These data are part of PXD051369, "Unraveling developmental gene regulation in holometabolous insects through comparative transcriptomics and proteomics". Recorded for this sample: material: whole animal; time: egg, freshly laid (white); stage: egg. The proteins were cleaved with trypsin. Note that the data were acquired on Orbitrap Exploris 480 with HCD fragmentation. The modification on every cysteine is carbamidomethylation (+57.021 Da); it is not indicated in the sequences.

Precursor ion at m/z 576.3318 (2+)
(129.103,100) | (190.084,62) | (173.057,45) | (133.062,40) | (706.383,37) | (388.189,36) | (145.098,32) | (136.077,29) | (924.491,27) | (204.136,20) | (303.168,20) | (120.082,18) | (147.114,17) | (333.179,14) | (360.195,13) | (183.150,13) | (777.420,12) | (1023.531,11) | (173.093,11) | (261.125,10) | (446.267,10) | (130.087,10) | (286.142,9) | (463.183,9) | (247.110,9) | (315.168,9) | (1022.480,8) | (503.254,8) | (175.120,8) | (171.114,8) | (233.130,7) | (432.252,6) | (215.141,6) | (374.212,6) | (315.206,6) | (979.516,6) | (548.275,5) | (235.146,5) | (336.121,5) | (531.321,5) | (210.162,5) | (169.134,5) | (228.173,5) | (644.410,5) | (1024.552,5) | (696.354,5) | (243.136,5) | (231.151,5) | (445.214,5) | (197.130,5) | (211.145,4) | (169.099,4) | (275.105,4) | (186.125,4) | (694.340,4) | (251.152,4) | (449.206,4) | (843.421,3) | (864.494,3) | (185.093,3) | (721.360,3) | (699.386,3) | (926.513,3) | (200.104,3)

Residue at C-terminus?
The residue is lysine (K).

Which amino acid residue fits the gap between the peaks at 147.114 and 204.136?
Peak-to-peak difference 57.022; matches glycine (G), residue mass 57.021.

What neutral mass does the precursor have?
In daltons, 1150.649, from (m/z − 1.00728) × 2.

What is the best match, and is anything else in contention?
KVFAPYLEGK
How sure: 99%

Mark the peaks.
m/z 120.082: F immonium
m/z 129.103: y1-H2O+
m/z 130.087: y1-NH3+
m/z 136.077: Y immonium
m/z 147.114: y1+
m/z 186.125: y2-H2O+
m/z 204.136: y2+
m/z 210.162: b2-H2O+
m/z 211.145: b2-NH3+
m/z 228.173: b2+
m/z 315.168: y3-H2O+
m/z 333.179: y3+
m/z 374.212: int(PYL)
m/z 446.267: y4+
m/z 503.254: int(PYLE)
m/z 706.383: y6+
m/z 777.420: y7+
m/z 924.491: y8+

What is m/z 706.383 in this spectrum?
That peak, m/z 706.383, is y6+: the last 6 residues (PYLEGK), charge 1+.

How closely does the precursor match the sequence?
m/z calculated: 576.3266. Resulting error: +9.0 ppm.

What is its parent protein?
Vitellogenin (VG, Q27309), residues 651 to 660 (other genes whose proteins hold it: 1).